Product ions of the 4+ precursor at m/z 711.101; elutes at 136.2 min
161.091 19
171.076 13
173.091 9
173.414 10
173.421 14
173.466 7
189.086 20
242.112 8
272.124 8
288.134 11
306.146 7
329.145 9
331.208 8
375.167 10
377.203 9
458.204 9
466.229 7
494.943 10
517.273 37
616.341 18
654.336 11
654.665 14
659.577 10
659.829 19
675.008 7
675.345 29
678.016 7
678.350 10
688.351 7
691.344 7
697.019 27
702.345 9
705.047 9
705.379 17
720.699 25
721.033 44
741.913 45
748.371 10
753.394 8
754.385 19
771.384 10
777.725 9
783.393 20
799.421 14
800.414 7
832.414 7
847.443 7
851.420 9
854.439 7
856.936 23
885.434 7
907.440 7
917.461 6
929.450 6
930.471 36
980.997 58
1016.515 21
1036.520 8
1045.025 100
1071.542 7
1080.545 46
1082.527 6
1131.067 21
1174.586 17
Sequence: TSTGFSTAGATFDDIRLFAEHVGEGVR
Assignment confidence: very high, 99%
Lower-ranked matches: none
Elemental formula: C124H189N35O42 | Monoisotopic mass: 2840.3729 Da | Bonds covered: 17 of 26 | Stretches of unproven order: T1-S2, I15-E20, G23-E24, G25-R27
Peak assignments:
161.091 a2
171.076 b2-H2O
173.091 int. TA
189.086 b2
272.124 b3-H2O
288.134 int. TGF-H2O
306.146 int. TGF
329.145 b4-H2O
331.208 y3
377.203 y7(2+)
494.943 y13(3+)
517.273 y5
616.341 y6
654.336 y17(3+)
654.665 y17(3+) 13C
678.016 y18(3+)
678.350 y18(3+) 13C
697.019 y19(3+)
720.699 y20(3+)
721.033 y20(3+) 13C
741.913 y13(2+)
753.394 y7
754.385 y21(3+)
783.393 y22(3+)
799.421 y14(2+)
832.414 y23(3+)
851.420 y24(3+)
856.936 y15(2+)
930.471 y16(2+)
980.997 y17(2+)
1016.515 y18(2+)
1036.520 y19-NH3(2+)
1045.025 y19(2+)
1071.542 y20-H2O(2+)
1080.545 y20(2+)
1082.527 y10-H2O
1131.067 y21(2+)
1174.586 y22(2+)

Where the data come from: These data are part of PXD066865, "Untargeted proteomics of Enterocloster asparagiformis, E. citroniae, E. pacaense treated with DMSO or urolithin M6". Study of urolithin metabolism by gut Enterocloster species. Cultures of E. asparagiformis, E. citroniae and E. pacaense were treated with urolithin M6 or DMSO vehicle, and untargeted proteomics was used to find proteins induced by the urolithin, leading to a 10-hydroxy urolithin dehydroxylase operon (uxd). Experimental condition: material: cell lysate; treatment: vehicle (DMSO); time: 4 h. Peptides were generated by digestion with trypsin. Recorded on Orbitrap Fusion.